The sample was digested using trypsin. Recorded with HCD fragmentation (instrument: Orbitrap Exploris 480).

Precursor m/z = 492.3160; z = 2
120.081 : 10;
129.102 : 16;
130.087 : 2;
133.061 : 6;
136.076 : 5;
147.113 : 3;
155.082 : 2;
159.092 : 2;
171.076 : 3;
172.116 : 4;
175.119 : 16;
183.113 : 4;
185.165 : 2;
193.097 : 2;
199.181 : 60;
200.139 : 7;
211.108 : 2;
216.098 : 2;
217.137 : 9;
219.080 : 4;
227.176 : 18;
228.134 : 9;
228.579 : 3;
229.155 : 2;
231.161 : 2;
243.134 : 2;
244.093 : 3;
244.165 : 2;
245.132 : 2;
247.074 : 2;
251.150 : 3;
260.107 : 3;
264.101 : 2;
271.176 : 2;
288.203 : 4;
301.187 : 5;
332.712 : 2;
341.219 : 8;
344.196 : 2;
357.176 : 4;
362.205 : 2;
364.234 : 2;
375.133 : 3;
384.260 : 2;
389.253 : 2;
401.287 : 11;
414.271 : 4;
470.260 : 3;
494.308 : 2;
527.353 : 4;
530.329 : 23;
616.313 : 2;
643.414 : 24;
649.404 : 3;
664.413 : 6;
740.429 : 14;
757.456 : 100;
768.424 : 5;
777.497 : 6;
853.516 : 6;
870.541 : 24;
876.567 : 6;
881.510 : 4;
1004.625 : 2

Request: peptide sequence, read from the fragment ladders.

The neutral mass is 982.617 Da for the 2+ precursor at m/z 492.3160.

From a start of water plus a proton (19.018), the y ions read from the C-terminal end:
y1 175.119: +156.101 = R
y2 288.203: +113.084 = L/I
y3 401.287: +113.084 = L/I
y4 530.329: +129.042 = E
y5 643.414: +113.085 = L/I
y6 757.456: +114.042 = N
y7 870.541: +113.085 = L/I
How far from the last y ion to MH+? 113.08 = L/I

b ions, from the N-terminus, starting at a proton (1.007):
b2 227.176: +226.169 = maybe L/I + L/I
b3 341.219: +114.043 = N

The peptide matched here is LLNLELLR; its mass is calculated as 982.618 Da. The masses do not tell L from I, so that choice is not read from the ladders.

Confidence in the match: 0.99
Labelled peaks: 175.119 = y1, 199.181 = a2, 200.139 = internal LN-CO, 227.176 = b2, 228.134 = internal LN, 243.134 = internal LE, 271.176 = y2-NH3, 288.203 = y2, 341.219 = b3, 357.176 = internal NLE, 384.260 = y3-NH3, 401.287 = y3, 470.260 = internal LNLE, 530.329 = y4, 643.414 = y5, 740.429 = y6-NH3, 757.456 = y6, 853.516 = y7-NH3, 870.541 = y7